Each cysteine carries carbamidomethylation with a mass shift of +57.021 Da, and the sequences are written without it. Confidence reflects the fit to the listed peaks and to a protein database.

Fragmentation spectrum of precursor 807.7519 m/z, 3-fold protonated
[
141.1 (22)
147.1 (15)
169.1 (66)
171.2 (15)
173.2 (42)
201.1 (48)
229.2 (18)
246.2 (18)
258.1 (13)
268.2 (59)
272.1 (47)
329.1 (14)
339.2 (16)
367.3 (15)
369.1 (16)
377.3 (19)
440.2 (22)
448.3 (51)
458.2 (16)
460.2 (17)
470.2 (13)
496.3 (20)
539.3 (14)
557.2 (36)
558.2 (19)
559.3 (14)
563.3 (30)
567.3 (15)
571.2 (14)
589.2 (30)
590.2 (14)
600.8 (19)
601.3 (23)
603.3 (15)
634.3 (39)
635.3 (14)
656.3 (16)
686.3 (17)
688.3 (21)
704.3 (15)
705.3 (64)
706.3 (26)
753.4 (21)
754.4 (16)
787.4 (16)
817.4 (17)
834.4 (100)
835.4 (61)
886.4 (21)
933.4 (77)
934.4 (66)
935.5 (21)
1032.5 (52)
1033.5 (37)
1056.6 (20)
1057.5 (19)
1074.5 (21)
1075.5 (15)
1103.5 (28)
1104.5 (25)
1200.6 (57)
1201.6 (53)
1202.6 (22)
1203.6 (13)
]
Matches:
1) SIAVGM(ox)VETLGFPAVVEAADAMVK, 99%
Formula: C107H177N25O34S2; Monoisotopic mass: 2420.2331 Da; Error: +0.3 ppm; Matched intensity: 61%; Cleavages seen: 15 of 23; Source protein: Carboxysome shell protein CcmK (ccmK, Q10XY1); Organism: Trichodesmium erythraeum; Neutral mass: 2420.234 Da
Fragment ions:
147.1 y(1)
173.2 a(2)
201.1 b(2)
229.2 y(2)-NH3
246.2 y(2)
272.1 b(3)
377.3 y(3)
448.3 y(4)
557.2 b(6)-H2O
563.3 y(5)
601.3 y(12)^2
634.3 y(6)
635.3 y(6)+i
656.3 b(7)-H2O
686.3 b(14)-H2O^2
688.3 y(7)-NH3
705.3 y(7)
706.3 y(7)+i
817.4 y(8)-NH3
834.4 y(8)
835.4 y(8)+i
886.4 b(9)-H2O
933.4 y(9)
1032.5 y(10)
1033.5 y(10)+i
1056.6 b(11)-H2O
1074.5 b(11)
1103.5 y(11)
1104.5 y(11)+i
1200.6 y(12)
1201.6 y(12)+i

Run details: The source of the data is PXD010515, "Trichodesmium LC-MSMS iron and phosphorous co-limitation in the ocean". The analysed material came from Trichodesmium erythraeum IMS101. Sample details: strain: IMS101. For digestion, trypsin was used. Measurements were performed with Orbitrap Fusion as the instrument. MS2 resolution: low (0.5 m/z tolerance).